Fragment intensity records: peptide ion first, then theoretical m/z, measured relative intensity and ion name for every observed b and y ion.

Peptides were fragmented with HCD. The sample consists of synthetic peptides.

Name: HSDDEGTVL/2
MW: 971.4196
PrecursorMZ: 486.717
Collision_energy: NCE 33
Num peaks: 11
132.1019 679 y1
225.0982 240 b2
231.1703 380 y2
321.1117 40 b6++
340.1252 100 b3
371.6356 60 b7++
455.1521 440 b4
584.1947 440 b5
641.2162 539 b6
742.2639 999 b7
841.3323 240 b8

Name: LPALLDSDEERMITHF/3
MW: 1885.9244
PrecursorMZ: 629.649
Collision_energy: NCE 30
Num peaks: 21
166.0863 179 y1
211.1441 410 b2
282.1812 846 b3
303.1452 461 y2
395.2653 282 b4
402.7129 26 y6++
404.1928 256 y3
467.2342 154 y7++
508.3493 51 b5
531.7555 154 y8++
632.7850 359 y10++
685.8347 77 b12++
690.2985 589 y11++
742.3767 77 b13++
746.8405 897 y12++
792.9005 51 b14++
803.3825 820 y13++
838.9011 999 y14++
887.4274 359 y15++
1264.5626 26 y10
1379.5896 51 y11

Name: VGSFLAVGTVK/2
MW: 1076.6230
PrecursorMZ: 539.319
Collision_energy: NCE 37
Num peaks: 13
147.1128 190 y1
157.0972 539 b2
244.1292 260 b3
246.1812 190 y2
347.2289 160 y3
391.1976 20 b4
404.2504 609 y4
503.3188 529 y5
574.3559 999 y6
687.4399 689 y7
834.5084 170 y8
921.5404 140 y9
978.5618 340 y10

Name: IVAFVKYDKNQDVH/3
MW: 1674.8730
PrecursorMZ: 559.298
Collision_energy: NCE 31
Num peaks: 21
156.0768 619 y1
213.1598 440 b2
255.1452 310 y2
284.1969 90 b3
370.1721 40 y3
370.6879 10 y6++
431.2653 20 b4
498.2307 20 y4
509.7331 30 y8++
573.7805 180 y9++
612.2736 60 y5
623.3148 170 y10++
696.8489 180 y11++
711.3748 30 b12++
732.3675 999 y12++
740.3686 50 y6
781.9017 230 y13++
855.3955 60 y7
1018.4589 120 y8
1146.5538 50 y9
1245.6222 10 y10

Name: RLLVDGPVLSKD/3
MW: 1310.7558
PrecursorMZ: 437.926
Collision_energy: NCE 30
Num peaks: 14
134.0448 120 y1
231.6316 20 y4++
262.1397 270 y2
327.7003 50 b6++
329.6921 180 y6++
349.1718 390 y3
376.2267 40 b7++
462.2558 509 y4
482.3449 90 b4
561.3243 210 y5
597.3719 210 b5
654.3933 999 b6
658.3770 30 y6
850.5145 90 b8

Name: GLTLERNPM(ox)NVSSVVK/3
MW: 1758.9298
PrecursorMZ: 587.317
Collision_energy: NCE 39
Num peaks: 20
147.1128 999 y1
171.1128 589 b2
173.1284 130 y3++
246.1812 749 y2
272.1605 350 b3
345.2496 130 y3
432.2816 160 y4
488.7602 130 y9++
519.3137 340 y5
618.3821 120 y6
621.3190 40 b11++
623.8323 140 y11++
670.3882 180 b6
688.3536 220 y12++
732.4250 250 y7
744.8956 140 y13++
784.4312 360 b7
795.4194 130 y14++
879.4604 90 y8
976.5132 60 y9

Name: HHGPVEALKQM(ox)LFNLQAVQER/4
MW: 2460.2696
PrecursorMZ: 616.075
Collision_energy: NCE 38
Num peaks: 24
175.1190 569 y1
264.6375 50 b5++
275.1251 649 b2
304.1616 100 y2
329.1588 130 b6++
332.1466 120 b3
364.6774 80 b7++
415.5450 60 b11+++
432.2201 320 y3
528.2678 100 b5
531.2885 410 y4
549.2961 80 b10++
602.3256 999 y5
622.8138 150 b11++
657.3104 140 b6
679.3559 230 b12++
730.3842 519 y6
752.8901 60 b13++
809.9116 100 b14++
841.4315 230 b8
843.4683 150 y7
866.4536 40 b15++
957.5112 110 y8
969.5265 70 b9

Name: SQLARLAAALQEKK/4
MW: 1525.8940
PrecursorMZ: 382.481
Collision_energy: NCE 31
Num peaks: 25
138.1075 33 y2++
147.1128 466 y1
216.0979 910 b2
266.6581 55 y4++
275.2078 733 y2
278.6637 55 b5++
323.2001 466 y5++
329.1819 55 b3
358.7187 211 y6++
370.7243 78 b7++
394.2372 233 y7++
400.2471 266 y11+++
404.2504 466 y3
406.2429 67 b8++
429.7558 89 y8++
437.9417 311 y12+++
532.3090 999 y4
556.3202 78 b5
564.3484 89 y10++
599.8669 477 y11++
645.3930 921 y5
716.4301 522 y6
787.4672 355 y7
811.4785 89 b8
882.5156 78 b9

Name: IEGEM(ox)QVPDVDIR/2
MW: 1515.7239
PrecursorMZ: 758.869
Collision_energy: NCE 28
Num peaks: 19
175.1190 40 y1
243.1339 90 b2
288.2030 300 y2
300.1554 30 b3
403.2299 60 y3
429.1980 40 b4
502.2984 90 y4
544.7739 30 y9++
576.2334 30 b5
617.3253 30 y5
637.8059 10 y11++
702.3272 20 y12++
704.2920 50 b6
714.3781 999 y6
803.3604 120 b7
813.4465 140 y7
941.5051 80 y8
1088.5405 50 y9
1274.6045 40 y11

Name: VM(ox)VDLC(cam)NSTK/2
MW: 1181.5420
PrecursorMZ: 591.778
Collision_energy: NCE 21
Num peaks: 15
147.1128 20 y1
247.1111 619 b2
248.1605 20 y2
335.1925 30 y3
346.1795 180 b3
449.2354 30 y4
461.2065 80 b4
542.2441 280 y9++
574.2905 60 b5
609.2661 120 y5
722.3502 110 y6
837.3771 380 y7
935.3961 10 b8
936.4455 999 y8
1083.4810 30 y9